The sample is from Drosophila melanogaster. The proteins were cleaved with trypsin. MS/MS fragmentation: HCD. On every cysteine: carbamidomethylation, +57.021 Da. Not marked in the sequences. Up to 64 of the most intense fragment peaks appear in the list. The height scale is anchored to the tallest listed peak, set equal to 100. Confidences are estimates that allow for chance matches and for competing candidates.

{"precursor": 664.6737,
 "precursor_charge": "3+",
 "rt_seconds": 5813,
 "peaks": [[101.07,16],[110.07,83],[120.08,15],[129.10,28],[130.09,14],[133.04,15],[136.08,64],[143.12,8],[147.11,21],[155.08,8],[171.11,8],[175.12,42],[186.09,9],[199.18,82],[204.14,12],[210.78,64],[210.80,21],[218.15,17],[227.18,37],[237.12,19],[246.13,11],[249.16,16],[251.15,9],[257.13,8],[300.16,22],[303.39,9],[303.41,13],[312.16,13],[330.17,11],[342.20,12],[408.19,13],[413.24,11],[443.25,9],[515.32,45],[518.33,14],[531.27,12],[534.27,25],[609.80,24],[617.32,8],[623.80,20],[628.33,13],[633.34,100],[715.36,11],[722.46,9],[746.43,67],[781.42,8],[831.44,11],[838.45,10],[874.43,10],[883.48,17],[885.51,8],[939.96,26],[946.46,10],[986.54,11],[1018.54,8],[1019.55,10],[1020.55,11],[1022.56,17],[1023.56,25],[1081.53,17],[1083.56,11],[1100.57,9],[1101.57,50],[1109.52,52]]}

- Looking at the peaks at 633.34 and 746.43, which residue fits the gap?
  Peak-to-peak difference 113.09; matches leucine or isoleucine (L/I), residue mass 113.08.

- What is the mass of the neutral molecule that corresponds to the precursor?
  1990.999 Da; that is (m/z − 1.00728) times 3.

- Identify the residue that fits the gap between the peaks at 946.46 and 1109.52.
  The residue mass of tyrosine (Y) is 163.06, which matches the gap of 163.06.

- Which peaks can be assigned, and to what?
  - y1 +R, 175.12
- y4 +VME, 534.27
- y5 +V, 633.34
- y6 +I, 746.43
- y7 +H, 883.48
- y13 2+, 831.44
- y15 2+ +GC, 939.96
- b2 +LG, 171.11
- b8, 946.46
- b9 +Y, 1109.52
- b10 2+ +H, 623.80
- a2, 143.12
- a9, 1081.53
- imm. H, 110.07
- imm. F, 120.08
- imm. C(cam), 133.04
- imm. Y, 136.08

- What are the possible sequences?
  LGCTNRPFYHIVVMER [secure]

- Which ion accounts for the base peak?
  Ion: y5. m/z: 633.34. Corresponds to the last 5 residues (VVMER), charge 1+.

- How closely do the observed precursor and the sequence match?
  m/z calculated: 664.6696. Resulting error: +6.2 ppm.